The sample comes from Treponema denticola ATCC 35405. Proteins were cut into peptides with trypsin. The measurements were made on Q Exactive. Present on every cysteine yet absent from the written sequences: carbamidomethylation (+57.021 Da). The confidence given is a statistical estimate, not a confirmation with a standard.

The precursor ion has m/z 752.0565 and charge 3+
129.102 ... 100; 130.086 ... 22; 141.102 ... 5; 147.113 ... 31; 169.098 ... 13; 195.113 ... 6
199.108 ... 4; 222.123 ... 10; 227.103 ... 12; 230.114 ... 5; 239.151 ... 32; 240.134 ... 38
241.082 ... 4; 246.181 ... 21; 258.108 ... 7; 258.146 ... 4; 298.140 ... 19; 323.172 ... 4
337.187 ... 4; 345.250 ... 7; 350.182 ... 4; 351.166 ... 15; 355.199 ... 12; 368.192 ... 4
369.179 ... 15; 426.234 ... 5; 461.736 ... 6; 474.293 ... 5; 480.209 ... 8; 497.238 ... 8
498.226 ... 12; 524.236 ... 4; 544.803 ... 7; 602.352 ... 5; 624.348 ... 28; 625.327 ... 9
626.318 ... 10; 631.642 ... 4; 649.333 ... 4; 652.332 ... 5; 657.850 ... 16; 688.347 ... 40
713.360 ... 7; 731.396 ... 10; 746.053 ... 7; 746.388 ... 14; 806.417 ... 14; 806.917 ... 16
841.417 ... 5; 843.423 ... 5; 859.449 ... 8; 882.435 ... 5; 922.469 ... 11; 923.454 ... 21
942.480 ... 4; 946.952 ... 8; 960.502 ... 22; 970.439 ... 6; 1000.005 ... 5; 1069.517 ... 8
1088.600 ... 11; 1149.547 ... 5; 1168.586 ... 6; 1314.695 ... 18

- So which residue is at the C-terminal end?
  Lysine (K).

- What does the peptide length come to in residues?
  It contains 19 residues.

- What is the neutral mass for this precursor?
  2253.148 Da, where the mass equals 3 times (m/z − 1.00728).

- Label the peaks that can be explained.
    147.11 y1 +K
  246.18 y2 +V
  345.25 y3 +V
  474.29 y4 +E
  602.35 y5 +Q
  731.40 y6 +E
  859.45 y7 +Q
  960.50 y8 +T
  1088.60 y9 +K
  544.80 y9^2
  1314.70 y11 +PE
  657.85 y11^2
  806.42 y14^2 +PAE
  129.10 y1-18
  130.09 y1-17
  649.33 y11-17^2
  713.36 y12-18^2
  239.15 b2-18
  240.13 b2-17
  368.19 b3-18
  369.18 b3-17
  497.24 b4-18
  498.23 b4-17
  625.33 b5-18
  626.32 b5-17
  922.47 b8-18
  923.45 b8-17
  461.74 b8-18^2
  1149.55 b10-17
  882.44 b15-17^2
  946.95 b16-17^2
  746.05 precursor-18^3
  746.39 precursor-17^3
  141.10 int. PA-28
  169.10 int. PA
  199.11 int. EP-28
  227.10 int. EP
  230.11 int. TQ
  258.11 int. QE
  258.15 int. KE
  298.14 int. PAE
  337.19 int. EKP-18
  355.20 int. EKP
  426.23 int. EKPA
  524.24 int. PAEPE
  652.33 int. PAEPEK
  806.92 y14^2 13C

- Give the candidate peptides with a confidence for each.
  QKEEKPAEPEKTQEQEVVK, confident, 99%

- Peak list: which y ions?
  y1, y2, y3, y4, y5, y6, y7, y8, y9, y11 and y14.

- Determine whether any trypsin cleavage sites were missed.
  2 in total, after K2 and K11.

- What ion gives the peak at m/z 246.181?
  m/z 246.181 is y2: the last 2 residues (VK), charge 1+.